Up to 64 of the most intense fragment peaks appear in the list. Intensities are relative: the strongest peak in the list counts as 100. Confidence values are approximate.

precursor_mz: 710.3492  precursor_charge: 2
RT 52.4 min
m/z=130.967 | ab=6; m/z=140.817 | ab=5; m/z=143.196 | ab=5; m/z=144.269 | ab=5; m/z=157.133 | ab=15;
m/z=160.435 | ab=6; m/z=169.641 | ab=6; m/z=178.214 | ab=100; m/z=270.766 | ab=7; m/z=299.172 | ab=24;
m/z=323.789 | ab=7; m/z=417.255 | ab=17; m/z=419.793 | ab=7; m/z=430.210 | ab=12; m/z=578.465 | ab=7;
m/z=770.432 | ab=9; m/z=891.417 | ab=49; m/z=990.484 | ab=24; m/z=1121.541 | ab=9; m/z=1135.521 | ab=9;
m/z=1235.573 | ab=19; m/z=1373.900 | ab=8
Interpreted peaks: 417.255 y2 +K(gg)R; 891.417 y6; 990.484 y7 +V; 1121.541 y8 +M; 1235.573 y9 +N; 299.172 b3 +AIN; 430.210 b4 +M; 157.133 a2
Interpretation: AINMVTEEDK(gg)R (prob. 99%)
PTMs: a diglycine remnant of ubiquitin on K10
Formula: C57H98N18O22S
Theoretical neutral mass: 1418.6824 Da
Explained intensity: 48%
Bond coverage: 5 of 10
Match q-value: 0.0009
Peptide ends: one end was not made by the enzyme
Stretches of unproven order: A1-I2, T6-D9, K10-R11

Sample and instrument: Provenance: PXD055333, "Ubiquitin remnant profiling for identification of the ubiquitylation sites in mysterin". The sample material stems from Homo sapiens. Sample details: strain: HEK293T; material: cells; genotype: mysterin RING finger mutant (H4014N) overexpression; extract: K-ε-GG ubiquitin remnant peptide enrichment. Cleaved with trypsin. Mass spectrometer Orbitrap Fusion Lumos, fragmentation HCD.